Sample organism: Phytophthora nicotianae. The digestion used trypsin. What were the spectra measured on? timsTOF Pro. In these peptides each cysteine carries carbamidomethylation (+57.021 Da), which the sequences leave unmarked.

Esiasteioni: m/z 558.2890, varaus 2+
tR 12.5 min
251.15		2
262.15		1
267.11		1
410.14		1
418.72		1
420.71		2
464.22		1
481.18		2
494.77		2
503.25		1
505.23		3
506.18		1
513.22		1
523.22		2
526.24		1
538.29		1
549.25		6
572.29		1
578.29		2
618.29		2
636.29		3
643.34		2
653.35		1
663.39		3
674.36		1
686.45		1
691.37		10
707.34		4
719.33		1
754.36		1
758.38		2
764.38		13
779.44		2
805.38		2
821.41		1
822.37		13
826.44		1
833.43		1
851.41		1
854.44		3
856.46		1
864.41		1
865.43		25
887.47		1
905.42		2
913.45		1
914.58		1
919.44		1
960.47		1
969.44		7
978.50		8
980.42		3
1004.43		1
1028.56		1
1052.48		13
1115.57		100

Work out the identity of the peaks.
538.29 [y4+] | 764.38 [y6+ +PE] | 865.43 [y7+ +T] | 978.50 [y8+ +L] | 251.15 [b2+ +HL] | 578.29 [b5+ +TPE] | 691.37 [b6+ +I] | 854.44 [b7+ +Y] | 418.72 [b7-H2O++] | 663.39 [a6+] | 826.44 [a7+] | 1115.57 [parent+] | 503.25 [int(PEIY)]

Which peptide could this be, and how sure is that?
{"HLTPEIYDK": "99%"}
Probably co-isolated: M[Oxidation]FDAIM[Oxidation]NDK/2 at m/z 558.74, with 481.18 [b4+] | 707.34 [y6+] | 822.37 [y7+] | 969.44 [y8+]